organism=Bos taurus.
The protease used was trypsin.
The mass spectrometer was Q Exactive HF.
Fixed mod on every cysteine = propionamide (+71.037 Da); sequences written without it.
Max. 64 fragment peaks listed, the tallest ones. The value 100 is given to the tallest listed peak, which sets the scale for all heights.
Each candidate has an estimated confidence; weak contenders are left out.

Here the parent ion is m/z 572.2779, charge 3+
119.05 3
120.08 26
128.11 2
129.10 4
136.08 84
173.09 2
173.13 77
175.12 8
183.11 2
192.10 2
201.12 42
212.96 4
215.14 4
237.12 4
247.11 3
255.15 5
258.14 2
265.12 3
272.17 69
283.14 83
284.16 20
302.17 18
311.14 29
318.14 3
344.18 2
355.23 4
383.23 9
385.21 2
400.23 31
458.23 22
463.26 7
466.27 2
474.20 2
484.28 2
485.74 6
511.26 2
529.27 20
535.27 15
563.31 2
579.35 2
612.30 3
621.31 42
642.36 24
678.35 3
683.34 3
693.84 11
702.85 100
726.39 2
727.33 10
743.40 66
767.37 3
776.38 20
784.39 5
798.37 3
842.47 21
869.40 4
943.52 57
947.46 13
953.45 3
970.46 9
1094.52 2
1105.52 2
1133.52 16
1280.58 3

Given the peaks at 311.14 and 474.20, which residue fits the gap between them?
Peak-to-peak difference 163.06; matches tyrosine (Y), residue mass 163.06.

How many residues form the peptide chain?
15 amino acid residues.

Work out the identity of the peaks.
y1 +R	175.12
y2 +P	272.17
y4 +GE	458.23
y7 +PGD	727.33
y9++ +SR	485.74
y10++ +V	535.27
y12++ +TA	621.31
y13++ +Y	702.85
y14++ +F	776.38
b2 +YF	311.14
b3 +Y	474.20
y2-NH3	255.15
y12-H2O++	612.30
y13-H2O++	693.84
y14-H2O++	767.37
a2	283.14
int TA	173.09
int YT-CO	237.12
int YT-H2O	247.11
int AVS	258.14
int YT	265.12
F immonium	120.08
Y immonium	136.08

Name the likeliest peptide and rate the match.
YFYTAVSRPGDGEPR
Confidence: 99%
Close rivals: n/a
Probable second peptide in the scan: TVTVTLEPAGR (2+), giving b2 201.12, b3 302.17, y4 400.23, y5 529.27, y6 642.36, y7 743.40, y8 842.47, y9 943.52